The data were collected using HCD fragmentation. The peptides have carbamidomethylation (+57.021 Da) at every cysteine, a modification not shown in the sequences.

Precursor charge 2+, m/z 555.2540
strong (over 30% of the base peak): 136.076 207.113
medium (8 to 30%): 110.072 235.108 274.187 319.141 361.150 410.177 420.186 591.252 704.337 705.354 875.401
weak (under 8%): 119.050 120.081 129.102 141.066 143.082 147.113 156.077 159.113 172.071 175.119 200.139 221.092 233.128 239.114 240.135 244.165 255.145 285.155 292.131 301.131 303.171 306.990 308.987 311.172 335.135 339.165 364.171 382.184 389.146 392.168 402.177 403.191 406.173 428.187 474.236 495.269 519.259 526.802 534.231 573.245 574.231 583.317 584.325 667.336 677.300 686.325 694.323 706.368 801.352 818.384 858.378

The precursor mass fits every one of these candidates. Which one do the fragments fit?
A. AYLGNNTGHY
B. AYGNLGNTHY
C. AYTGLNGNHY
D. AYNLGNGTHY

Option B. Counting the matched b and y ions gives 5 for A, 11 for B, 3 for C and 6 for D.

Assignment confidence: 99%
Peak labels: 110.072 (H immonium); 136.076 (Y immonium); 172.071 (internal GN); 207.113 (a2); 221.092 (internal YG); 235.108 (b2); 239.114 (internal TH); 285.155 (internal GNL); 292.131 (b3); 301.131 (y2-H2O); 319.141 (y2); 335.135 (internal YGN); 389.146 (b4-NH3); 402.177 (y3-H2O); 406.173 (b4); 410.177 (internal GNTH); 420.186 (y3); 519.259 (b5); 534.231 (y4); 573.245 (y5-H2O); 574.231 (y5-NH3); 591.252 (y5); 686.325 (y6-H2O); 704.337 (y6); 801.352 (y7-NH3); 818.384 (y7); 858.378 (y8-NH3); 875.401 (y8)